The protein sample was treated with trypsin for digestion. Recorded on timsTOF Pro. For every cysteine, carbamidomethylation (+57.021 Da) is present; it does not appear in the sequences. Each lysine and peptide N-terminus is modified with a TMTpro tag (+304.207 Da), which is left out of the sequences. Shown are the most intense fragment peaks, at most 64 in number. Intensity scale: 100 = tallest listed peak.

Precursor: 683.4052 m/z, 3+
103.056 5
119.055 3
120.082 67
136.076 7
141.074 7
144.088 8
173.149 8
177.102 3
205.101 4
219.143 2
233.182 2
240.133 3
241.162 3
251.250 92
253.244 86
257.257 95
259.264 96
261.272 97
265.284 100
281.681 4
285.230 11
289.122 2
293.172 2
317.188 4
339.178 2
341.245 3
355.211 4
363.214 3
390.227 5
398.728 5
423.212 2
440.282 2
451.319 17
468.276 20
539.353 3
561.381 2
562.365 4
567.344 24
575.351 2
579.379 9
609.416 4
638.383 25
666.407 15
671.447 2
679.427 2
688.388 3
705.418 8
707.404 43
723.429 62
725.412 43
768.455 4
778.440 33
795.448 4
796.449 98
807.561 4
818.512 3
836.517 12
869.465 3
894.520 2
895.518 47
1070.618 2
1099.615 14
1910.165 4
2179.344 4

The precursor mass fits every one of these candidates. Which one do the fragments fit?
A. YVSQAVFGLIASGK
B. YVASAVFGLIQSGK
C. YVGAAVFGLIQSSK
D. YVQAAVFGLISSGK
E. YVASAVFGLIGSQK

E
Tally of matched b and y ions: 5 for A, 10 for B, 3 for C, 3 for D and 12 for E.

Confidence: 99%
Peak labels: 796.449 is b5; 120.082 is F immonium; 723.429 is y4; 895.518 is b6; 725.412 is b4; 707.404 is b4-H2O; 778.440 is b5-H2O; 638.383 is b3; 567.344 is b2; 468.276 is b1; 451.319 is y1; 666.407 is y3; 1099.615 is b8; 836.517 is y5; 579.379 is y2; 705.418 is y4-H2O; 136.076 is Y immonium; 768.455 is a5; 281.681 is y2-NH3++; 539.353 is a2; 440.282 is a1